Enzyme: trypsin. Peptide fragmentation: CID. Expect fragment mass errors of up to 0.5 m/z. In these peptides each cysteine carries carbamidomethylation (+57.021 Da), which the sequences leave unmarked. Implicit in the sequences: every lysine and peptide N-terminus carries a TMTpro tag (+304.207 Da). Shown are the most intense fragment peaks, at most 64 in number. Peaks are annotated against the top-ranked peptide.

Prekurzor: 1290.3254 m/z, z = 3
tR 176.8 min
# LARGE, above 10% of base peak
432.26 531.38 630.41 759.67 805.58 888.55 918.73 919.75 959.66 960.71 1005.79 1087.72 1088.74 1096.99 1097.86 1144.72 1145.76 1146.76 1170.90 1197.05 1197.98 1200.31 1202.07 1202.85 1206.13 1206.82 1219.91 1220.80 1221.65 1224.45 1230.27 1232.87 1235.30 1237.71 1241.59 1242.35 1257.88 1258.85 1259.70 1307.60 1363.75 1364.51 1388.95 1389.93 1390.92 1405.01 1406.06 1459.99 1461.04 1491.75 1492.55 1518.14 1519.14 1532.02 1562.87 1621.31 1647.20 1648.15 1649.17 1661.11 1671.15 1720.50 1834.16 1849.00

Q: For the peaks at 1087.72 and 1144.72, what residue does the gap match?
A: The residue matching the gap of 57.00 is glycine (G), residue mass 57.02.

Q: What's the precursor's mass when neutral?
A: Mass (neutral) 3867.954 Da, computed as (m/z − 1.00728) × 3.

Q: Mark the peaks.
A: 531.38 -> y4; 759.67 -> y6; 888.55 -> y7; 959.66 -> y8; 1087.72 -> y9; 1144.72 -> y10; 1257.88 -> y11; 1388.95 -> y12; 1459.99 -> y13; 805.58 -> b6; 918.73 -> b7; 1005.79 -> b8; 1219.91 -> b10; 1405.01 -> b12; 1518.14 -> b13; 1647.20 -> b14; 1241.59 -> b22^2+; 1491.75 -> b27^2+; 1224.45 -> y22-H2O^2+; 1088.74 -> b9-H2O; 1096.99 -> b19-H2O^2+; 1197.05 -> b21-H2O^2+; 1661.11 -> b30-H2O^2+; 919.75 -> b7 isotope; 960.71 -> y8 isotope; 1145.76 -> y10 isotope; 1220.80 -> b10 isotope; 1258.85 -> y11 isotope; 1389.93 -> y12 isotope; 1406.06 -> b12 isotope; 1648.15 -> b14 isotope

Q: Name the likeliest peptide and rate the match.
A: ASGATILSTLANLEGEETFEAAMLGQAEEVVQER (prob. 99%)

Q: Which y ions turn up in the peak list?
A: y4, y6, y7, y8, y9, y10, y11, y12 and y13.